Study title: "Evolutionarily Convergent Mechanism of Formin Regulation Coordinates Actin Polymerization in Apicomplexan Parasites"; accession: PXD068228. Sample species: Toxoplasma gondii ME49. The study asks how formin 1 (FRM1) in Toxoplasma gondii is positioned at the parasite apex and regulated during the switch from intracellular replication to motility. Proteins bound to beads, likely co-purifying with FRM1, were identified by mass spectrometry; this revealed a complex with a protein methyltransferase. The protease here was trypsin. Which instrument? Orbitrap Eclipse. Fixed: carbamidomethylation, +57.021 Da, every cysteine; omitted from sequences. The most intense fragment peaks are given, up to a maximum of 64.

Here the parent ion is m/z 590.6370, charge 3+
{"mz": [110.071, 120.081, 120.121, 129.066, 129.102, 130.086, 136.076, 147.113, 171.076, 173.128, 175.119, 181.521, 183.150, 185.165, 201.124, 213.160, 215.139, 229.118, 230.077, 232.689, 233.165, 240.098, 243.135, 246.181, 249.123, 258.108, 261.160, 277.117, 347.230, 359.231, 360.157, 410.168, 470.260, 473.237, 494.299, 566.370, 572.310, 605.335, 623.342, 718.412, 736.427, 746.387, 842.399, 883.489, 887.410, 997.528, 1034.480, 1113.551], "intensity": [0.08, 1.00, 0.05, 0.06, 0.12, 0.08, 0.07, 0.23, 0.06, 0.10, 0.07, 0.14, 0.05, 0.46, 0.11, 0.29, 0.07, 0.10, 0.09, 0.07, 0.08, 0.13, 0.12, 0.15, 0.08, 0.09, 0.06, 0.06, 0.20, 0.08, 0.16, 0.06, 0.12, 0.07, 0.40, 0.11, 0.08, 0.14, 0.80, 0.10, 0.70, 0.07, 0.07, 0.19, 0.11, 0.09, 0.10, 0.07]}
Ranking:
  IVEQSTDNFLEFTVK: near certain
Modifications: none | Elemental formula: C80H124N18O27 | Error: +0.5 ppm | Bond coverage: 10 of 14 | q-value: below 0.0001 | Source protein: Trypsin domain-containing protein (TGME49_262920, S8F4S0) | Position in protein: 921-935 | Species: Toxoplasma gondii | Precursor neutral mass: 1768.889 Da
Assigned peaks: 120.081 (imm(F)); 129.102 (y(1)-H2O); 130.086 (y(1)-NH3); 147.113 (y(1)); 173.128 (internal TV-CO); 185.165 (a(2)); 201.124 (internal TV); 213.160 (b(2)); 215.139 (internal LE-CO); 229.118 (internal VE); 230.077 (internal DN); 233.165 (internal FL-CO); 240.098 (internal EQ-H2O); 243.135 (internal LE); 246.181 (y(2)); 249.123 (internal FT); 258.108 (internal EQ); 261.160 (internal FL); 277.117 (internal EF); 347.230 (y(3)); 470.260 (b(4)); 494.299 (y(4)); 605.335 (y(5)-H2O); 623.342 (y(5)); 718.412 (y(6)-H2O); 736.427 (y(6)); 883.489 (y(7)); 887.410 (b(8)); 997.528 (y(8)); 1034.480 (b(9))